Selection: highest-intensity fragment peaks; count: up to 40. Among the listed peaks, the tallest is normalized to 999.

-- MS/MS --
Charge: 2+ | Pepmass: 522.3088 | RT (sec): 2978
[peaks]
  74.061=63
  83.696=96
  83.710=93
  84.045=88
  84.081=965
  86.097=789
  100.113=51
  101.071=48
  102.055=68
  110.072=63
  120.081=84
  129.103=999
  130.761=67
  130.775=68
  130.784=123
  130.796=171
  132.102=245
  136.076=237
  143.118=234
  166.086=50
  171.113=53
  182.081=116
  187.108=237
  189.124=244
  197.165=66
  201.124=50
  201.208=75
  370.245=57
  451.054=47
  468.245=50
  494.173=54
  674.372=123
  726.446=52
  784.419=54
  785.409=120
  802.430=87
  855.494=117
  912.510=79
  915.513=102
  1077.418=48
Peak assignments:
132.10  y1 +L
189.12  y2 +G
674.37  y6
802.43  y7 +Q
915.51  y8 +L
370.25  b3 +KLQ
726.45  b6 +KDL
855.49  b7 +E
912.51  b8 +G
171.11  y2-H2O
784.42  y7-H2O
785.41  y7-NH3
84.05  imm. E-H2O
84.08  imm. K-NH3
86.10  imm. L/I
101.07  imm. Q
102.06  imm. E
Best match: KLQKDLEGL 99%
PTMs: none
Chemical formula: C46H82N12O15
Calculated monoisotopic mass: 1042.6023 Da
Explained intensity: 51%
Bonds covered: 6 of 8
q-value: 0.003
Source protein: Myosin-9 (MYH9, P35579)
Taxon: Homo sapiens

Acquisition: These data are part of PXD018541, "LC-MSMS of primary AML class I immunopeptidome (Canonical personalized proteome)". Sample species: Homo sapiens. Sample details: material: leukemic blasts; clinical group: acute myeloid leukemia; extract: MHC class I peptides. Protease: none. The mass spectrometer used for acquisition was Q Exactive HF.